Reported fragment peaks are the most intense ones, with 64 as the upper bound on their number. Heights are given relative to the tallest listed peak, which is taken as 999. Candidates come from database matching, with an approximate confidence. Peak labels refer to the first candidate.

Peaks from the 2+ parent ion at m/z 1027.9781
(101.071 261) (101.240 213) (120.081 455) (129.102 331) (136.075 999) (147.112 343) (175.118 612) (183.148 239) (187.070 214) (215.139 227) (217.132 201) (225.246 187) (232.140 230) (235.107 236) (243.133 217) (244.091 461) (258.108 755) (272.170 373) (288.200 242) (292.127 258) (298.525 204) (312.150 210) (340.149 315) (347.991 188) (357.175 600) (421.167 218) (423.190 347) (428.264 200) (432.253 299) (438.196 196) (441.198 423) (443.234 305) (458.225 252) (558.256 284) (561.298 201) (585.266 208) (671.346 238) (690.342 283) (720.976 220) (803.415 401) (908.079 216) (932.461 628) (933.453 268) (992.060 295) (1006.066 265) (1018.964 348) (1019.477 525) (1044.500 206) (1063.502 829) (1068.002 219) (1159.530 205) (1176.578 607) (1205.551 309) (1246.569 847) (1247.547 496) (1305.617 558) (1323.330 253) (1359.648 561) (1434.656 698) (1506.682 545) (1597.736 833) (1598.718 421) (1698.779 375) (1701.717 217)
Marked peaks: 175.118 (y1), 232.140 (y2), 432.253 (y4), 561.298 (y5), 690.342 (y6), 803.415 (y7), 932.461 (y8), 1063.502 (y9), 1176.578 (y10), 1305.617 (y11), 1434.656 (y12), 1597.736 (y13), 1698.779 (y14), 244.091 (b2), 357.175 (b3), 458.225 (b4), 340.149 (b3-NH3), 441.198 (b4-NH3), 101.071 (a1), 1018.964 (precursor-H2O 2+), 1019.477 (precursor-NH3 2+), 215.139 (internal LT), 243.133 (internal EL), 136.075 (imm. Y)
Putative IDs:
1) QDLTYEELMELEESIGR (fairly high)
Calculated mass: 2053.9514 Da
Backbone bonds with an ion: 14 of 16
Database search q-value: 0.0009
Taxon: Marchantia polymorpha
Order not fixed by the main ion series: Q1-D2, S14-I15

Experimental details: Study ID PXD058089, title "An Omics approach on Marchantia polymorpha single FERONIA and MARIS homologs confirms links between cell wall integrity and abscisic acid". The sample originates from Marchantia polymorpha. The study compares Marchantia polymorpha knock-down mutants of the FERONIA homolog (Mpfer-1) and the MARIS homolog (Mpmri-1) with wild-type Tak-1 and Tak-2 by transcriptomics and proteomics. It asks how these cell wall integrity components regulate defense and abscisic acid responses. Recorded for this sample: run type: fraction series; material: thallus with rhizoids; pooled conditions: Tak-1, Tak-2, Mpfer-1, Mpmri-1; extract: strong cation exchange fractionation; fraction: SCX fraction 6. Proteins were subjected to digestion with trypsin. Tandem mass spectra were obtained on Q Exactive Plus by means of HCD fragmentation.